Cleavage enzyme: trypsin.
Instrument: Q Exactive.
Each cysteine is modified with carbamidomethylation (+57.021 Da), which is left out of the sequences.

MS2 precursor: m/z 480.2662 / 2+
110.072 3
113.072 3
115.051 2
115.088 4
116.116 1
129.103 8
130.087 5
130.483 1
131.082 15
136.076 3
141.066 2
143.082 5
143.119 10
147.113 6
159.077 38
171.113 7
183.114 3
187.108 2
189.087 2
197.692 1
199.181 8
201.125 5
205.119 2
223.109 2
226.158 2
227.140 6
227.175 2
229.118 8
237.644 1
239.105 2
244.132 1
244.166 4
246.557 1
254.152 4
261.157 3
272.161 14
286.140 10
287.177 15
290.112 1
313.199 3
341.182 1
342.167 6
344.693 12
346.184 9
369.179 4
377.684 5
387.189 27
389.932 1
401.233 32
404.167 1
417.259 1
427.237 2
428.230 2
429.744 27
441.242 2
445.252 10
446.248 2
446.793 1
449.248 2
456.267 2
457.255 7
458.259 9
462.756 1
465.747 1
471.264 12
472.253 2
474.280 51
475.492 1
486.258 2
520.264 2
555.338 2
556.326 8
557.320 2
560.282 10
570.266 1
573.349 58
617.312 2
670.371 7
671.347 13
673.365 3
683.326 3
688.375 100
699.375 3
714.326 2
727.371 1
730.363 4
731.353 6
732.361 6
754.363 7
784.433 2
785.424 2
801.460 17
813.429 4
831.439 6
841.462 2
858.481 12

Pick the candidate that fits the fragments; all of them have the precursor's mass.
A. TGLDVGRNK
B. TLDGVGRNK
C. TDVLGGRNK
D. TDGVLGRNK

The answer is A.

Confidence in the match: secure
Assigned peaks: 688.375 y6; 573.349 y5; 474.280 y4; 159.077 b2; 401.233 y7²⁺; 387.189 b4; 429.744 y8²⁺; 801.460 y7; 287.177 y5²⁺; 131.082 a2; 272.161 b3; 671.347 y6-NH3; 858.481 y8; 344.693 y6²⁺; 471.264 parent-H2O²⁺; 143.119 int GL-CO; 286.140 int GLD; 458.259 a5; 129.103 y1-H2O; 229.118 int LD; 556.326 y5-NH3; 457.255 y4-NH3; 171.113 int GL; 670.371 y6-H2O; 147.113 y1; 130.087 y1-NH3; 201.125 int LD-CO; 254.152 b3-H2O; 244.166 a3; 369.179 b4-H2O; 813.429 b8; 261.157 y2; 699.375 b7; 313.199 int VGR; 841.462 y8-NH3; 784.433 y7-NH3; 456.267 y4-H2O; 428.230 int DVGR; 785.424 a8; 141.066 b2-H2O; 486.258 b5; 417.259 y3; 237.644 y4²⁺; 244.132 y2-NH3